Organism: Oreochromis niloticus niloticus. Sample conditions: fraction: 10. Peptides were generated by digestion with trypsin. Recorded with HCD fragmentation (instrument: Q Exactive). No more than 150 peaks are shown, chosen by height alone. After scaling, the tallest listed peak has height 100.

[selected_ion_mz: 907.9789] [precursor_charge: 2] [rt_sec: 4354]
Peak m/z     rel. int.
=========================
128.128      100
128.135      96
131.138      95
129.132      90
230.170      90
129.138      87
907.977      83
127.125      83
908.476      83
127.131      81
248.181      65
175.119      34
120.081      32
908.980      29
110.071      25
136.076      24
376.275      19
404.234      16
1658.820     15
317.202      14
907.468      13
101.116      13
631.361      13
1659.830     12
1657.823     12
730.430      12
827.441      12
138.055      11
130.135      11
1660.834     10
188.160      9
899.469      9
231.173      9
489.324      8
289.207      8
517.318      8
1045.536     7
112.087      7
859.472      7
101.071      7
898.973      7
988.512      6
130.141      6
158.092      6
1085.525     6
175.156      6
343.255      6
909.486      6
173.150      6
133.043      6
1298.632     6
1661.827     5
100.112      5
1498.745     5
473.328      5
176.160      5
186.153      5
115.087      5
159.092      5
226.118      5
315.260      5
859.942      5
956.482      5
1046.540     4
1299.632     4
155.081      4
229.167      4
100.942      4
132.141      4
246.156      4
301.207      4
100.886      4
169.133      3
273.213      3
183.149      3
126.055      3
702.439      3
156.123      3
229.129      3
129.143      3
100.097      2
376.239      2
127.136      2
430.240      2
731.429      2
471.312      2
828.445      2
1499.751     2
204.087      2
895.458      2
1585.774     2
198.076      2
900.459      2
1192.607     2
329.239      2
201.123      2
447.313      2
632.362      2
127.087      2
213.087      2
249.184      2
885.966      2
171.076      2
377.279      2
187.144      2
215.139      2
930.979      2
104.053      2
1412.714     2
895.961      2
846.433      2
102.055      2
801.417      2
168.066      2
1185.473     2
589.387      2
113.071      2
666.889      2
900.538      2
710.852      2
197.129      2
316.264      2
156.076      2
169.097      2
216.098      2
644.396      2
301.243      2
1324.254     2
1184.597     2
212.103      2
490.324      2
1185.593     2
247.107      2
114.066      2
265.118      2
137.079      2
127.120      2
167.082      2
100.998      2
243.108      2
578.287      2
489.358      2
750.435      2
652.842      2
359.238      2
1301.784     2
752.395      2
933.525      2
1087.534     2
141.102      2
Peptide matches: {"(+229.16)-SSINVEEGFYTLAR": "99%"}
Mods: a TMT 6/10/11-plex tag on the N-terminus; Formula: C78[13C]4H128N19[15N]O26; Monoisotopic mass: 1813.9413 Da; Cleavages seen: 12 of 13; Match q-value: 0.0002; From protein: small monomeric GTPase (LOC100692392, I3J5G6); Measured neutral mass: 1813.943 Da; Residues the ladder does not order: Y10-T11
Marked peaks: 102.055 immonium E, 112.087 immonium R-NH3, 120.081 immonium F, 127.120 reporter ion, 127.125 reporter ion, 127.131 reporter ion, 127.136 reporter ion, 128.128 reporter ion, 128.135 reporter ion, 129.132 reporter ion, 129.138 reporter ion, 129.143 reporter ion, 130.135 reporter ion, 130.141 reporter ion, 131.138 reporter ion, 132.141 reporter ion isotope, 136.076 immonium Y, 137.079 immonium Y isotope, 158.092 y(1)-NH3, 175.119 y(1), 229.129 y(2)-NH3, 230.170 whole tag, 231.173 whole tag isotope, 246.156 y(2), 289.207 a(1), 317.202 b(1), 359.238 y(3), 376.239 a(2), 404.234 b(2), 489.324 a(3), 490.324 a(3) isotope, 517.318 b(3), 631.361 b(4), 632.362 b(4) isotope, 702.439 a(5), 730.430 b(5), 731.429 b(5) isotope, 827.441 y(7), 828.445 y(7) isotope, 859.472 b(6), 898.973 prec-H2O²⁺, 899.469 prec-NH3²⁺, 907.977 prec²⁺, 908.476 prec²⁺ isotope, 908.980 prec²⁺ 2nd isotope, 909.486 prec²⁺ 3rd isotope, 956.482 y(8), 988.512 b(7), 1045.536 b(8), 1046.540 b(8) isotope, 1085.525 y(9), 1184.597 y(10), 1185.593 y(10) isotope, 1192.607 b(9), 1298.632 y(11), 1299.632 y(11) isotope, 1498.745 y(13), 1499.751 y(13) isotope